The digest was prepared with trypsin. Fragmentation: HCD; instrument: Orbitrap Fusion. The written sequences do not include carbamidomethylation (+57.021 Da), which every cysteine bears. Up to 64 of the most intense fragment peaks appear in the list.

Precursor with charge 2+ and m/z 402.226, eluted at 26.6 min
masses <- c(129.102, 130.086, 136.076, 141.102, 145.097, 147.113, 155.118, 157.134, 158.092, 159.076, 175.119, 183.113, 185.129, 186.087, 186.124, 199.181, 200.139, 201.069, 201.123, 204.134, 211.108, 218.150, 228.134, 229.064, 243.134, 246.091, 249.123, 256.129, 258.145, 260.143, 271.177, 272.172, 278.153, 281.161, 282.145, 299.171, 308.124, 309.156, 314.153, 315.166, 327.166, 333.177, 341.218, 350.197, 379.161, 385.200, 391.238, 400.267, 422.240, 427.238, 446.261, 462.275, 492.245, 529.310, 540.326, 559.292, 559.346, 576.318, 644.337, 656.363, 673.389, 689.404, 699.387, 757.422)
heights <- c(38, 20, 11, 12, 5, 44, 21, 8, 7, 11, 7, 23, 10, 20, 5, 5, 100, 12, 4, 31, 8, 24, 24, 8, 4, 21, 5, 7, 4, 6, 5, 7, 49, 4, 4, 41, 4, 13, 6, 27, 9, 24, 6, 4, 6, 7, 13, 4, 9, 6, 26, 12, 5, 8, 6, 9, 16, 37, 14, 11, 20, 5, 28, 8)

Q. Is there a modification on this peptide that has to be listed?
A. No reportable modification.

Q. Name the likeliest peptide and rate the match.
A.
1. NINAIMK - high

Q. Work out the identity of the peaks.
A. y1+ at 147.113; y2+ at 278.153; y3+ at 391.238; y4+ at 462.275; y5+ at 576.318; y6+ at 689.404; b2+ at 228.134; y1-H2O+ at 129.102; y1-NH3+ at 130.086; y2-H2O+ at 260.143; y5-NH3+ at 559.292; b2-NH3+ at 211.108; a2+ at 200.139; int. INA at 299.171

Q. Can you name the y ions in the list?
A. y1, y2, y3, y4, y5 and y6.